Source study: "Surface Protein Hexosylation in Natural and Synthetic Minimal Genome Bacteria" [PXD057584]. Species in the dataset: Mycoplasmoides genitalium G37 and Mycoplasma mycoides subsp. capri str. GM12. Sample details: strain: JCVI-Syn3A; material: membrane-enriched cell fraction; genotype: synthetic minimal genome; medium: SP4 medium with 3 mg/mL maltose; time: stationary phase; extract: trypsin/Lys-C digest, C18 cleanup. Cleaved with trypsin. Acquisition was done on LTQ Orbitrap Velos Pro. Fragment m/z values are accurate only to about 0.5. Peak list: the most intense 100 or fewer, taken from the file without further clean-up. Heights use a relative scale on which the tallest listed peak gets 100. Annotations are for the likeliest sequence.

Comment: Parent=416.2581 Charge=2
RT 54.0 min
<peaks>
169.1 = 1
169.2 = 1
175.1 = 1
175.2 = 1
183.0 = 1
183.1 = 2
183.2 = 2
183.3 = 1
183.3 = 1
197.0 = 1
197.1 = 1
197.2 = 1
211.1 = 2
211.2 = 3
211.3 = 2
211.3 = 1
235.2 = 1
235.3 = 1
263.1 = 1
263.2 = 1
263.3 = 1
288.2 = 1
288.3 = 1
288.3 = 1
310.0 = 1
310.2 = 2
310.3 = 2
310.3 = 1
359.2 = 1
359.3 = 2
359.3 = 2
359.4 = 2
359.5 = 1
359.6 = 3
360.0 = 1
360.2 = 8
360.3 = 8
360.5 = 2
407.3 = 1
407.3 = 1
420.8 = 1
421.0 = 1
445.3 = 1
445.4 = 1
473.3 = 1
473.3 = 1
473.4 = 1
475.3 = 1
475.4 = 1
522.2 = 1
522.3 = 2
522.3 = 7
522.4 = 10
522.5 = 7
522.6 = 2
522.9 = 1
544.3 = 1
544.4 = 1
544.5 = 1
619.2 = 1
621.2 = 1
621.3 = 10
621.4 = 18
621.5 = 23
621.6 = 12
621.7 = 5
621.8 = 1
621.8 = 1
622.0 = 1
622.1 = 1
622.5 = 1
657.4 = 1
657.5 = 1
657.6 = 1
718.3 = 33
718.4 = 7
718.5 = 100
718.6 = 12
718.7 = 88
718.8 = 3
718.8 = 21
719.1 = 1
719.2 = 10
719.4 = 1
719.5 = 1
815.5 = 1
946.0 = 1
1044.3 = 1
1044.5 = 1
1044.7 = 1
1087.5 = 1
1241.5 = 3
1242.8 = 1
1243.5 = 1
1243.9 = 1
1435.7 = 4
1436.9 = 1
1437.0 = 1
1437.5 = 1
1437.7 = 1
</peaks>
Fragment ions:
m/z 359.6: y3 +AIR
m/z 522.4: y4 +Y
m/z 621.5: y5 +V
m/z 718.5: y6 +P
m/z 360.2: y6++
m/z 211.2: b2 +IP
m/z 310.3: b3 +V
m/z 183.2: a2
ID: IPVYAIR, probability 90%
PTMs: none
Formula: C40H66N10O9
Calculated mass: 830.5014 Da
Error: +0.3 ppm
Bonds covered: 4 of 6
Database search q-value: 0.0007
From protein: Acetate kinase (ackA, Q6MTX5)
Position in protein: 371-377
Precursor neutral mass: 830.502 Da
Stretches of unproven order: A5-R7